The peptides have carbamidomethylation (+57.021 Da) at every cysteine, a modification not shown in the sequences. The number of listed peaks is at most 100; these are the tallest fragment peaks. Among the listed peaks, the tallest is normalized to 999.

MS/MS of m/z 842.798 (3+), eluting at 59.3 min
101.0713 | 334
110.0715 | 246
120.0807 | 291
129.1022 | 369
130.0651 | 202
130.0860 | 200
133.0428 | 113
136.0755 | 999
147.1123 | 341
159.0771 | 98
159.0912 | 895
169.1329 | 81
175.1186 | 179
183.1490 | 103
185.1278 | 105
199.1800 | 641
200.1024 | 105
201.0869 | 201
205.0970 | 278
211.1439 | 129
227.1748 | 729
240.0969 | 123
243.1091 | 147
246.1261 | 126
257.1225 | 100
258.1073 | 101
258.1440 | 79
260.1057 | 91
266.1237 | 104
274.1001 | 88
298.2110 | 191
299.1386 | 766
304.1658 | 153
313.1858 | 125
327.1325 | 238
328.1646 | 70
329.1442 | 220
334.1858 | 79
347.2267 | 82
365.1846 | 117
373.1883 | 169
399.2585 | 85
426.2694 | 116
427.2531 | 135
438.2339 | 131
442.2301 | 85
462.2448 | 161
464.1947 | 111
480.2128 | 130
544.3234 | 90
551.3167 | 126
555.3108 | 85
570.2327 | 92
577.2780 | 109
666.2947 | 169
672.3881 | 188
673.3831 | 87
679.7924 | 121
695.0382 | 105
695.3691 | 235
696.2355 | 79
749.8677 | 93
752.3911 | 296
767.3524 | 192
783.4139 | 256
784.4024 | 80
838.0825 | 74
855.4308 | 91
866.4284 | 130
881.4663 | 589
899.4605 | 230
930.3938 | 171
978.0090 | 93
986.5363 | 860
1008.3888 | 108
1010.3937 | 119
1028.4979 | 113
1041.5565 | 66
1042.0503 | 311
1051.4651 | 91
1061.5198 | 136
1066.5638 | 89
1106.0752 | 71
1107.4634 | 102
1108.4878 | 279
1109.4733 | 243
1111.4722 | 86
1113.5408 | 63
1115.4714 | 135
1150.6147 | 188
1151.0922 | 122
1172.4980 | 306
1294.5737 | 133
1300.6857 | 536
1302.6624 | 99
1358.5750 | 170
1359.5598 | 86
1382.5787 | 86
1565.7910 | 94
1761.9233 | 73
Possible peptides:
1) LLAQ[Deamidated]QPLPVHQPHSLVSEGFTVK - 0.60
2) LLAQQ[Deamidated]PLPVHQPHSLVSEGFTVK - 0.35
These differ only in where the modification sits.
Source protein: Parkin coregulated gene protein (PACRG, Q96M98)
Organism: Homo sapiens
Matched peaks for the first candidate: 101.0713: immonium Q, 110.0715: immonium H, 120.0807: immonium F, 129.1022: y1-H2O+, 130.0860: y1-NH3+, 147.1123: y1+, 199.1800: a2+, 227.1748: b2+, 274.1001: internal-SEG, 298.2110: b3+, 329.1442: internal-AQ[Deamidated]Q, 334.1858: internal-PVH, 347.2267: y3+, 399.2585: a4+, 427.2531: b4+, 442.2301: internal-LAQ[Deamidated]Q, 462.2448: internal-PVHQ, 544.3234: internal-PLPVH, 551.3167: y5+, 555.3108: b5+, 783.4139: y14++, 881.4663: y16++, 978.0090: y18-NH3++, 986.5363: y18++, 1041.5565: y19-H2O++, 1042.0503: y19-NH3++, 1066.5638: y10+, 1106.0752: y20-H2O++, 1150.6147: y21++, 1300.6857: y12+, 1565.7910: y14+, 1761.9233: y16+

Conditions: The sample is from Homo sapiens. Part of the Human Proteome Project chromosome-centric effort to find missing proteins in ejaculated human spermatozoa. Sperm proteins were fractionated and analysed by shotgun LC-MS/MS, with candidate missing proteins validated by targeted LC-SRM and antibody-based methods. Sample conditions: material: ejaculated spermatozoa. Digestion of the proteins employed trypsin. The data were collected using HCD fragmentation.